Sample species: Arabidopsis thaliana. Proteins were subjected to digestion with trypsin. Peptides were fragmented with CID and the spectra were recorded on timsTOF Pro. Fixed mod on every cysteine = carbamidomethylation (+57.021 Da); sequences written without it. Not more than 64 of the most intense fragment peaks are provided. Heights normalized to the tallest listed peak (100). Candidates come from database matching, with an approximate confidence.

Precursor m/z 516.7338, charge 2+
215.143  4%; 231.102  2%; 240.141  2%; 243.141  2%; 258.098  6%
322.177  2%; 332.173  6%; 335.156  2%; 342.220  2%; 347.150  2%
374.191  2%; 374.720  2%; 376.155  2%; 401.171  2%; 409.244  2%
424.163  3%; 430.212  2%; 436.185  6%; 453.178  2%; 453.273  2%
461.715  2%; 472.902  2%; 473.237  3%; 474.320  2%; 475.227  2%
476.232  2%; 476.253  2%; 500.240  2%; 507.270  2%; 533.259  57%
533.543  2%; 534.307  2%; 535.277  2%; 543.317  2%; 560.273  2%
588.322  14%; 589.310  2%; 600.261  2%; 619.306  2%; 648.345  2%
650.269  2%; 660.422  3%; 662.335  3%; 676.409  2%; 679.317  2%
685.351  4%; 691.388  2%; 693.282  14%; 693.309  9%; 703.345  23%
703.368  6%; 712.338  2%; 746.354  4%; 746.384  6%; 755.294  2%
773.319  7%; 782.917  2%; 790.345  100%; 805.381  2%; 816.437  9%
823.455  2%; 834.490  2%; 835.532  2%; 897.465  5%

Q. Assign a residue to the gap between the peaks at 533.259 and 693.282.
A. Here the gap is 160.023, a match for cysteine (C) with carbamidomethylation with its residue mass of 160.031.

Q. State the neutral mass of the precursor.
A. M = (m/z − 1.00728) × 2 = 1031.453 Da.

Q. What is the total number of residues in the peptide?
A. 8 residues.

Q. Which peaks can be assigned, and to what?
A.
335.16	y2 +CR
533.26	y4 +PT
693.28	y5 +C
347.15	y5++
790.35	y6 +P
243.14	b2 +EL
773.32	y6-NH3
322.18	b3-H2O
215.14	a2

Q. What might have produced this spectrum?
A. ELPCPTCR (95%)

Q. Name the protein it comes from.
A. Zinc knuckle (CCHC-type) family protein (At5g20220, A0A1P8BB42), residues 105 to 112 (shared; other genes: 5).

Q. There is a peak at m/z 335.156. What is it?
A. Ion y2 is the peak at m/z 335.156: the last 2 residues (CR), charge 1+.

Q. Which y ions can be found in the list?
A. y2, y4, y5 and y6.